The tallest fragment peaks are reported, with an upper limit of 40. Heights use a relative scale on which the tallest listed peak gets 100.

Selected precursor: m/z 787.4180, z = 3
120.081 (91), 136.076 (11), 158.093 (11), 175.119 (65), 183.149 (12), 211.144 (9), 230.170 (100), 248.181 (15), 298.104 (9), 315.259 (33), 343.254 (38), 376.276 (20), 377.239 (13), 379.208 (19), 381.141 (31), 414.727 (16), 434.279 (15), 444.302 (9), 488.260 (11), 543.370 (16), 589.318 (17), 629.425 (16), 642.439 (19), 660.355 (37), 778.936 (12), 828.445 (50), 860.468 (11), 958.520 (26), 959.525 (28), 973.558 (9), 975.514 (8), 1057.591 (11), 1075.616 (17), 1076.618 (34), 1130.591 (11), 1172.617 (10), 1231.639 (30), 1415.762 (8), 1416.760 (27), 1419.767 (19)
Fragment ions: 175.119 y1 +R, 958.520 y8, 1057.591 y9 +V, 1172.617 y10 +D, 377.239 b1 +(+229.16)-F, 589.318 b3 +PD, 660.355 b4 +A, 828.445 b6 +PA, 975.514 b7 +F, 158.093 y1-NH3, 120.081 immonium F, 230.170 cleaved tag
Suggested sequence: (+229.16)-FPDAPAFAAADVGEIEELIR [0.90]
Mods: a TMT 6/10/11-plex tag on the N-terminus; Chemical formula: C105[13C]4H167N24[15N]O33; Calculated monoisotopic mass: 2359.2263 Da; Intensity explained: 47%; Bonds covered: 9 of 19; From protein: Endonuclease III (end3, Q8GMR5); Taxon: Synechococcus elongatus; Precursor neutral mass: 2359.232 Da
Likely interfering peptide: (+229.16)-ITGNASSIVANAAR [z=2] - 444.302 b2, 860.468 b7, 959.525 y10, 973.558 b8, 1130.591 y12, 1231.639 y13

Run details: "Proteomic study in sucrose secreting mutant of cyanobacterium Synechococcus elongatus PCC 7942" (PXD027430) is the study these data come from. The sample was prepared from Synechococcus elongatus PCC 7942 = FACHB-805. Sample conditions: strain: PCC 7942. Protease for the digest: trypsin. The peptides were measured on Q Exactive HF.